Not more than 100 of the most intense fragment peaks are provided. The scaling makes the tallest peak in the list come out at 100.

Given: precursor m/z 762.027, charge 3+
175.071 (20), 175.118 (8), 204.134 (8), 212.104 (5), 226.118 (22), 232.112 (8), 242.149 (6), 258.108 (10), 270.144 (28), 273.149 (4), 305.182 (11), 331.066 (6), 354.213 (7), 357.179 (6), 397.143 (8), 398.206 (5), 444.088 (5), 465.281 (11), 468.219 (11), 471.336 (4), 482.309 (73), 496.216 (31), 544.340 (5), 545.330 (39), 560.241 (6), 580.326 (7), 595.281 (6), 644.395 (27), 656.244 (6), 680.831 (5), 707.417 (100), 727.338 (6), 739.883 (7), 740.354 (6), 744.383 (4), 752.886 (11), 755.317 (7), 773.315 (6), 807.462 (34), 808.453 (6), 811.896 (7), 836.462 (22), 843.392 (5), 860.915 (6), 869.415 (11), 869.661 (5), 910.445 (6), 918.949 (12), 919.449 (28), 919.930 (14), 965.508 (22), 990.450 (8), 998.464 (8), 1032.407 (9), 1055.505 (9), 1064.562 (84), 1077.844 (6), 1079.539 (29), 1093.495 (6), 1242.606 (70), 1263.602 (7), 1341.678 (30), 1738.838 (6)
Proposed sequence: SSLC[+57.0215]VN[+0.9840]GSHVYNEEPQPPLR (98%)
Modified residues: carbamidomethylation on C4 and deamidation on N6 | Molecular formula: C97H150N28O34S | Calculated mass: 2283.0590 Da | Explained intensity: 51% | Backbone bonds with an ion: 13 of 19 | Source protein: Rab11 family-interacting protein 5 (Rab11fip5, Q8R361) | Protein's organism: Mus musculus | Observed mass: 2283.059 Da | Stretches of unproven order: L3-C4, G7-S8, P15-Q16, P17-L19
Fragment matches:
707.417	y6
482.309	y4
1242.606	y10
1341.678	y11
1079.539	y9
270.144	b3-H2O
226.118	int. PQ
965.508	y8
836.462	y7
175.071	b2
918.949	y16²⁺
465.281	y4-NH3
869.415	y15²⁺
1055.505	y18²⁺
397.143	int. N[+0.9840]GSH
175.118	y1
990.450	y17-NH3²⁺
354.213	y6²⁺
739.883	y12²⁺
811.896	y14²⁺
910.445	y16-NH3²⁺

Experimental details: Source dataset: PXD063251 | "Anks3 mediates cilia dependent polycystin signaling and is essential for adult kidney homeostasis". Species of origin: Mus musculus. The sample: strain: Pkd1 flox/flox; Pax8rtTA; TetOCre; material: primary kidney cell culture; extract: anti-Anks3 immunoprecipitate, 75 kDa gel band. Proteins were subjected to digestion with trypsin. Measured on Q Exactive Plus.